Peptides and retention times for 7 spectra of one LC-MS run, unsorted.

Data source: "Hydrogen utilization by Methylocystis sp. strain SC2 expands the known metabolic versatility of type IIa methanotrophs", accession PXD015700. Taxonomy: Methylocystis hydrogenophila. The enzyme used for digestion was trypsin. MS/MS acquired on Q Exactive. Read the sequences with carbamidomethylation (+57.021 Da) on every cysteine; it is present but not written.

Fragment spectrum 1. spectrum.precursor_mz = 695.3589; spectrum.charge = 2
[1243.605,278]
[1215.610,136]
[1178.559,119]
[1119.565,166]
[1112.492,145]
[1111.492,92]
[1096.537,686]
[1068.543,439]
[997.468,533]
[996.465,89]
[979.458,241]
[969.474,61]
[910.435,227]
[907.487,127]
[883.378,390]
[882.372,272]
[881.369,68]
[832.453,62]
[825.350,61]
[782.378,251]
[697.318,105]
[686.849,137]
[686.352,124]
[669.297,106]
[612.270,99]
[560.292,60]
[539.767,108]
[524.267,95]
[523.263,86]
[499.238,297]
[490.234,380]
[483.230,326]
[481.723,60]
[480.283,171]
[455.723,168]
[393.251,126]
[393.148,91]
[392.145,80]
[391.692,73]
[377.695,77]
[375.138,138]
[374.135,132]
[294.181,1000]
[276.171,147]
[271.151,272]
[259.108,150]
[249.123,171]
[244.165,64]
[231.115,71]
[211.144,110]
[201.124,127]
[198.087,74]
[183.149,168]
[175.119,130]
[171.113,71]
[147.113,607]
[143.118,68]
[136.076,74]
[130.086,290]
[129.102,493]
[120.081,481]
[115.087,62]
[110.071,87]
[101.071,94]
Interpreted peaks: y1+ at 147.11; y2+ at 294.18; y3+ at 393.25; y4+ at 480.28; y8+ at 907.49; y10+ at 1119.57; y10++ at 560.29; b3+ at 271.15; b5+ at 483.23; b6+ at 612.27; b7+ at 669.30; b8+ at 782.38; b8++ at 391.69; b9+ at 910.44; b9++ at 455.72; b10+ at 997.47; b10++ at 499.24; b11+ at 1096.54; b12+ at 1243.61; y1-H2O+ at 129.10; y1-NH3+ at 130.09; y2-H2O+ at 276.17; b10-H2O+ at 979.46; b10-H2O++ at 490.23; b11-H2O++ at 539.77; a10+ at 969.47; a11+ at 1068.54; a12+ at 1215.61; parent-H2O++ at 686.35; parent-NH3++ at 686.85; int GL-CO at 143.12; int GL at 171.11; immonium Q at 101.07; immonium F at 120.08
ID: GGRPDEGLQSVFK
Estimated probability: 0.99
RT (min): 51.7

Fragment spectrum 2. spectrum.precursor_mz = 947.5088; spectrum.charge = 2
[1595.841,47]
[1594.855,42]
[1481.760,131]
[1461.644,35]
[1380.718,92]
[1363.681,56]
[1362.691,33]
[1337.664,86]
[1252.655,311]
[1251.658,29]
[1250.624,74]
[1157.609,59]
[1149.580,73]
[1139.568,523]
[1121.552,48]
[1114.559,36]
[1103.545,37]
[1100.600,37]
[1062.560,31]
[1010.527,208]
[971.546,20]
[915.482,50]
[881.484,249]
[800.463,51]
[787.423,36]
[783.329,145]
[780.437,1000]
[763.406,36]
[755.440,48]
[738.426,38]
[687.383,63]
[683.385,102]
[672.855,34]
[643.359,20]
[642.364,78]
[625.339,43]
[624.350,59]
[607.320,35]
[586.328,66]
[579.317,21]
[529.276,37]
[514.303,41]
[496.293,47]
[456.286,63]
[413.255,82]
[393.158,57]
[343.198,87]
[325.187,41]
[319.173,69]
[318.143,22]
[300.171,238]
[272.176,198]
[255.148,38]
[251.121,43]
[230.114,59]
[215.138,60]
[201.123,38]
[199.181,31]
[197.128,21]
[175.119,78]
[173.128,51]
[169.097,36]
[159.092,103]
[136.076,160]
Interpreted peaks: y1+ at 175.12; y3+ at 319.17; y6+ at 586.33; y7+ at 683.39; y8+ at 780.44; y9+ at 881.48; y10+ at 1010.53; y11+ at 1139.57; y12+ at 1252.66; y13+ at 1380.72; y14+ at 1481.76; y15+ at 1594.86; b2+ at 300.17; b3+ at 413.26; b4+ at 514.30; b5+ at 642.36; b6+ at 755.44; y8-NH3+ at 763.41; y11-H2O+ at 1121.55; y13-H2O+ at 1362.69; y13-NH3+ at 1363.68; b4-H2O+ at 496.29; b5-H2O+ at 624.35; b5-NH3+ at 625.34; a2+ at 272.18; int PA at 169.10; int LT-H2O at 197.13; int LT at 215.14; int TQ at 230.11; int LTQ-H2O at 325.19; int LTQ at 343.20; immonium W at 159.09
ID: WLLTQIEETPPPAVSGR
Estimated probability: 0.99
RT (min): 89.9

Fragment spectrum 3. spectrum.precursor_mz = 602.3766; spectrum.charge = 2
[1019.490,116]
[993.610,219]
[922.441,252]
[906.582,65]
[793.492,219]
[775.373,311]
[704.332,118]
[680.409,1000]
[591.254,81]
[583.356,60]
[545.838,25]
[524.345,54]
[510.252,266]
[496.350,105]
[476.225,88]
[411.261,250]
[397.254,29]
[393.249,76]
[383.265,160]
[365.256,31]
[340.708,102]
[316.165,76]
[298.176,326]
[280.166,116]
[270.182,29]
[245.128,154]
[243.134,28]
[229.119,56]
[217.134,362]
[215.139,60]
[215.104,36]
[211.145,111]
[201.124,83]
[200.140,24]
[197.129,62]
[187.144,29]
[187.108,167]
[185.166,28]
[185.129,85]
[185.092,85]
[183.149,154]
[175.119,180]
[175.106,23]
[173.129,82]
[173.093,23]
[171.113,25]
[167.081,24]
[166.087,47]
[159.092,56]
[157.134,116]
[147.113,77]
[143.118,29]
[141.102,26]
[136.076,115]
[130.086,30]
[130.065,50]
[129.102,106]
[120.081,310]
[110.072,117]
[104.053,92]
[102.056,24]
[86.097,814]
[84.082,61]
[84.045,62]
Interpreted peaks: y1+ at 175.12; y5+ at 583.36; y6+ at 680.41; y6++ at 340.71; y7+ at 793.49; y7++ at 397.25; y8+ at 906.58; y9+ at 993.61; y10++ at 545.84; b2+ at 211.15; b3+ at 298.18; b4+ at 411.26; b5+ at 524.35; b3-H2O+ at 280.17; b4-H2O+ at 393.25; a2+ at 183.15; a3+ at 270.18; a4+ at 383.27; a5+ at 496.35; int PS-H2O at 167.08; int SI-CO at 173.13; int PS at 185.09; int LT-CO at 187.14; int LT-H2O at 197.13; int SI at 201.12; int LT at 215.14; immonium L/I at 86.10
ID: LPSILPPLTPR
Estimated probability: 0.99
Probable co-eluting peptide: LAPFALDWDR, charge 2, m/z 602.31; its peaks: b2+ at 185.13; y3+ at 476.23; y4+ at 591.25; y5+ at 704.33; y6+ at 775.37; y7+ at 922.44; y8+ at 1019.49
RT (min): 89.5

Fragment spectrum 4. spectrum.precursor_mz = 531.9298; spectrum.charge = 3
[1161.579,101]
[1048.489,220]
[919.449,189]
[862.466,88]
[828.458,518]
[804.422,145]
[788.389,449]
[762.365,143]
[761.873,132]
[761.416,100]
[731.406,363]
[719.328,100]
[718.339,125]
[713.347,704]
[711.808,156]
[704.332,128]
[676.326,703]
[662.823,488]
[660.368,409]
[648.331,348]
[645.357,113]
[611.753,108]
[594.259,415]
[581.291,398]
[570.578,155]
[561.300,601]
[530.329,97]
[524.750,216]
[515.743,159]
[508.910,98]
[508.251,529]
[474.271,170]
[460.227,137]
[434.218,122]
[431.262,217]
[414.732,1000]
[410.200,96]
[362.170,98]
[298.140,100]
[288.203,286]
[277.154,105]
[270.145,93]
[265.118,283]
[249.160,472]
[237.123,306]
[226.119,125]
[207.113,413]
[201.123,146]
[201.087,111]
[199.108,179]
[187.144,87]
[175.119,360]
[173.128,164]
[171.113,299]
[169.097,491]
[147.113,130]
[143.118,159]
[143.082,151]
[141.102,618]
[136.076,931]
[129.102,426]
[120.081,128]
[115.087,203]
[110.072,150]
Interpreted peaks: y1+ at 175.12; y2+ at 288.20; y4+ at 474.27; y5+ at 561.30; y6+ at 676.33; y7+ at 804.42; y8+ at 919.45; y8++ at 460.23; y9+ at 1048.49; y9++ at 524.75; y10+ at 1161.58; y10++ at 581.29; y11++ at 662.82; y12++ at 713.35; y13++ at 761.87; y13+++ at 508.25; b2+ at 169.10; b3+ at 270.15; y9-H2O++ at 515.74; a2+ at 141.10; int PT-CO at 171.11; int PT at 199.11; int TY-CO at 237.12; int YI-CO at 249.16; int TY at 265.12; int YI at 277.15; int PTY at 362.17; int PTYIED at 719.33; immonium Y at 136.08
ID: APTYIEDKDSGELR
Estimated probability: 0.99
RT (min): 37.0

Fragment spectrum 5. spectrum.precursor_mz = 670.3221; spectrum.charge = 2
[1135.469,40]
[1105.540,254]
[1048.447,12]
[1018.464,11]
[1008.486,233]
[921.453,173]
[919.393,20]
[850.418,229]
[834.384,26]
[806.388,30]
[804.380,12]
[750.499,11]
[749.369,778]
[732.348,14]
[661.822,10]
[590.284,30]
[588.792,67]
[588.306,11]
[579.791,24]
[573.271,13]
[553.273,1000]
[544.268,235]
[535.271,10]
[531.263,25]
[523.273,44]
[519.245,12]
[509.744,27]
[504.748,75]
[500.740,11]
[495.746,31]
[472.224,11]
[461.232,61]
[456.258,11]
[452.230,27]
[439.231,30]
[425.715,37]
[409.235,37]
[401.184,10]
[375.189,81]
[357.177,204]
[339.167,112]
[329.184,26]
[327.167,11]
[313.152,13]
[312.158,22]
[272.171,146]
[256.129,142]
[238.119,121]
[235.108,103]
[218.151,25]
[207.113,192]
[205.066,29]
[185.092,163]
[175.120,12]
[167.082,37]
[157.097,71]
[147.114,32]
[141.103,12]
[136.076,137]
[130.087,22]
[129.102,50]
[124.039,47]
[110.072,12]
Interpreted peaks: y1+ at 175.12; y2+ at 272.17; y3+ at 409.24; y4+ at 523.27; y6+ at 749.37; y6++ at 375.19; y9+ at 1008.49; y9++ at 504.75; y10+ at 1105.54; y10++ at 553.27; y11++ at 588.79; b2+ at 235.11; y6-NH3+ at 732.35; y9-H2O++ at 495.75; y10-H2O++ at 544.27; y11-H2O++ at 579.79; b6-H2O+ at 573.27; a2+ at 207.11; int SP-CO at 157.10; int SP-H2O at 167.08; int SP at 185.09; int ASP-H2O at 238.12; int ASP at 256.13; int PTAS at 357.18; immonium H at 110.07; immonium Y at 136.08
ID: YAPTASPENHPR
Estimated probability: 0.99
RT (min): 16.8

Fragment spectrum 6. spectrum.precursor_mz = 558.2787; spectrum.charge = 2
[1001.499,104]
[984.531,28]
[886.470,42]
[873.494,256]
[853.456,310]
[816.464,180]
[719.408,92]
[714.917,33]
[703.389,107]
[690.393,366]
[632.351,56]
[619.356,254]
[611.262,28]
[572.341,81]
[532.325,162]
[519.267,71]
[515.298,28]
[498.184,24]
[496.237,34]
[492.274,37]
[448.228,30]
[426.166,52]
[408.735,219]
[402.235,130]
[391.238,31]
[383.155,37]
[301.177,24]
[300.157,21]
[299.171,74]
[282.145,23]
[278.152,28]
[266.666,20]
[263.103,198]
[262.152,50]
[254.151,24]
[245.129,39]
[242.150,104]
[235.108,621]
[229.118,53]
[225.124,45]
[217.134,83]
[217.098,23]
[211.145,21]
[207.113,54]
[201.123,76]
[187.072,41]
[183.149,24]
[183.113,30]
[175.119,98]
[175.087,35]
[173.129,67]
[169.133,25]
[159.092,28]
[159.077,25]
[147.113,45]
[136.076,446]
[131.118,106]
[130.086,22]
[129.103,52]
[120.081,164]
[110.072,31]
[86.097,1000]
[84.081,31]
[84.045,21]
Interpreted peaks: y1+ at 175.12; y4+ at 532.33; y4++ at 266.67; y5+ at 619.36; y6+ at 690.39; y7+ at 853.46; b2+ at 263.10; b3+ at 426.17; y4-NH3+ at 515.30; y5-H2O++ at 301.18; a2+ at 235.11; int AS at 159.08; int PI-CO at 183.15; int PI at 211.15; immonium L/I at 86.10; immonium F at 120.08; immonium Y at 136.08
ID: DFYASPIFR
Estimated probability: 0.99
Probable co-eluting peptide: LQGLALAWSR, charge 2, m/z 557.82; its peaks: b2+ at 242.15; y2+ at 262.15; b3+ at 299.17; y3+ at 448.23; y4+ at 519.27; y5+ at 632.35; y6+ at 703.39; y8+ at 873.49
RT (min): 77.7

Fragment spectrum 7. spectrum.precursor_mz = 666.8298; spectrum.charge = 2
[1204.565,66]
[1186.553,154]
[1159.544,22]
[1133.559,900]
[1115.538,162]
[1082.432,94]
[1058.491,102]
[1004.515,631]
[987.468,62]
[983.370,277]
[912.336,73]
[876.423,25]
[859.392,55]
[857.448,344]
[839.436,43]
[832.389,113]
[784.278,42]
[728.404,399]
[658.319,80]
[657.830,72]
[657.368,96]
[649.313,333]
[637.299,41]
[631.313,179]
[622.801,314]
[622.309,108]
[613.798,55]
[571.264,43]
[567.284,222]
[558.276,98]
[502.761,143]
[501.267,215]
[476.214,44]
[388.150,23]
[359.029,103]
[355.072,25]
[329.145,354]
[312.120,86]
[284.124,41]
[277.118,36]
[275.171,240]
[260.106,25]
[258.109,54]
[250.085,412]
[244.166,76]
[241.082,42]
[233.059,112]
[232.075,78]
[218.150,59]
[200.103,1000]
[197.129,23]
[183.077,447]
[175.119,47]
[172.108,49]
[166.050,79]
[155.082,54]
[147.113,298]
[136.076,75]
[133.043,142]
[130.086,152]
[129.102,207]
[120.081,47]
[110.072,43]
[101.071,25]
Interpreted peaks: y1+ at 147.11; y2+ at 218.15; y3+ at 275.17; y5+ at 501.27; y6+ at 657.37; y7+ at 728.40; y8+ at 857.45; y9+ at 1004.52; y9++ at 502.76; y10+ at 1133.56; y10++ at 567.28; y11++ at 631.31; b2+ at 200.10; b3+ at 329.15; b4+ at 476.21; b7+ at 832.39; b9+ at 1058.49; b11+ at 1186.55; y1-H2O+ at 129.10; y1-NH3+ at 130.09; y8-H2O+ at 839.44; y10-H2O+ at 1115.54; y10-H2O++ at 558.28; y11-H2O++ at 622.31; y11-NH3++ at 622.80; b2-NH3+ at 183.08; b3-NH3+ at 312.12; a2+ at 172.11; parent-H2O++ at 657.83; parent-NH3++ at 658.32; int QE at 258.11; int EF at 277.12; int PEG at 284.12; immonium Q at 101.07; immonium F at 120.08
ID: AQEFEARPEGAK
Estimated probability: 0.99
RT (min): 20.6